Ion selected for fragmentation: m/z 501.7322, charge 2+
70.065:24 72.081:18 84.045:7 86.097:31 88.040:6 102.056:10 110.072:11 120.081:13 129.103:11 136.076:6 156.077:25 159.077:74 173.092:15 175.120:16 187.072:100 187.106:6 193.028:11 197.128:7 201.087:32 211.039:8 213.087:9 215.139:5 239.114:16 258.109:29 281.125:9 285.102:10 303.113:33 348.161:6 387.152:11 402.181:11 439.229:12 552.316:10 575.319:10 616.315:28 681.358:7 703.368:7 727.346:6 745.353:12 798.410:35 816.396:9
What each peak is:
| m/z | ion |
|---|---|
| 72.081 | imm(V) |
| 84.045 | imm(E-H2O) |
| 86.097 | imm(L/I) |
| 88.040 | a1 |
| 102.056 | imm(E) |
| 110.072 | imm(H) |
| 156.077 | y1 |
| 159.077 | a2 |
| 173.092 | internal AE-CO |
| 187.072 | b2 |
| 197.128 | internal IT-H2O |
| 201.087 | internal AE |
| 215.139 | internal IT |
| 239.114 | y2-CH4SO |
| 258.109 | b3 |
| 285.102 | y2-H2O |
| 303.113 | y2 |
| 348.161 | internal TVM(ox) |
| 387.152 | b4 |
| 402.181 | y3 |
| 439.229 | y4-CH4SO |
| 552.316 | y5-CH4SO |
| 616.315 | y5 |
| 681.358 | y6-CH4SO |
| 727.346 | y6-H2O |
| 745.353 | y6 |
| 816.396 | y7 |
Proposed peptide: DAAEITVM(ox)H
Confidence: 0.99
Runners-up: none
PTMs: oxidation on M8; Calculated mass: 1001.4488 Da; Precursor mass error: +1.0 ppm; Explained intensity: 77%; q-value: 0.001; From protein: GPI ethanolamine phosphate transferase 2, catalytic subunit (PIGG, Q5H8A4); Position in protein: 838-846; Species: Homo sapiens; Measured neutral mass: 1001.450 Da; Residues the ladder does not order: D1-A2, I5-T6

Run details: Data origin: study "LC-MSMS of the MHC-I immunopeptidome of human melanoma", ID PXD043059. Sample organism: Homo sapiens. Recorded for this sample: extract: MHC class I immunoprecipitated peptides. No digest: the peptides were measured without adding a protease. Mass spectrometer: orbitrap.